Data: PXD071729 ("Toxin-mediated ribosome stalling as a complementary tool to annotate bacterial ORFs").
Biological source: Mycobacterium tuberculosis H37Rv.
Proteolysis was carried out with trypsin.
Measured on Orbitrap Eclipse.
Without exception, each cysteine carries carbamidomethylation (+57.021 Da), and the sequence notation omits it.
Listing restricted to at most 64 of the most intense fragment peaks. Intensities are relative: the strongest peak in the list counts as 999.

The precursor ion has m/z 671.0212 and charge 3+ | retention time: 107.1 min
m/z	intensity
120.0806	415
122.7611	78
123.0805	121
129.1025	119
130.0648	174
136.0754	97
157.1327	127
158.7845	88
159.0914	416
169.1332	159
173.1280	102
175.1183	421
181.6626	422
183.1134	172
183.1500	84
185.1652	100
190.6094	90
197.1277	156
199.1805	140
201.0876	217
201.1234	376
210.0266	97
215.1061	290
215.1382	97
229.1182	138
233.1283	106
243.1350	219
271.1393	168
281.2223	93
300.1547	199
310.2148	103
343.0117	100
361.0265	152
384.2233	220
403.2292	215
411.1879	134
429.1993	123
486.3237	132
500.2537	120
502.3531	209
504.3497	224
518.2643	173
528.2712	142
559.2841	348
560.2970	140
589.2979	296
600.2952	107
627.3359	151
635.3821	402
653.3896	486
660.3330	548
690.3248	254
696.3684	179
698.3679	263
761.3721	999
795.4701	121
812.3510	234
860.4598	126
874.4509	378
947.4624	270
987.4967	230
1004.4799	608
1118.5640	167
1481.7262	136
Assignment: EVAEVVAPVLGWTAADIDR (secure)
Modified residues: none | Molecular formula: C90H143N23O29 | Calculated mass: 2010.0422 Da | Precursor error: -0.2 ppm | Cleavages seen: 15 of 18 | Protein match: Glycerol-3-phosphate dehydrogenase 2 (glpD2, P9WN79) | Position in protein: 522-540
Peak annotations: 175.1183 (y_1), 403.2292 (y_3), 518.2643 (y_4), 589.2979 (y_5), 660.3330 (y_6), 761.3721 (y_7), 947.4624 (y_8), 1004.4799 (y_9), 559.2841 (y_10²⁺), 229.1182 (b_2), 300.1547 (b_3), 429.1993 (b_4), 528.2712 (b_5), 627.3359 (b_6), 698.3679 (b_7), 500.2537 (y_4-H2O), 600.2952 (y_11-NH3²⁺), 411.1879 (b_4-H2O), 201.1234 (a_2), 169.1332 (internal-PV-CO), 197.1277 (internal-PV), 201.0876 (internal-AE), 310.2148 (internal-PVL), 159.0914 (immonium W)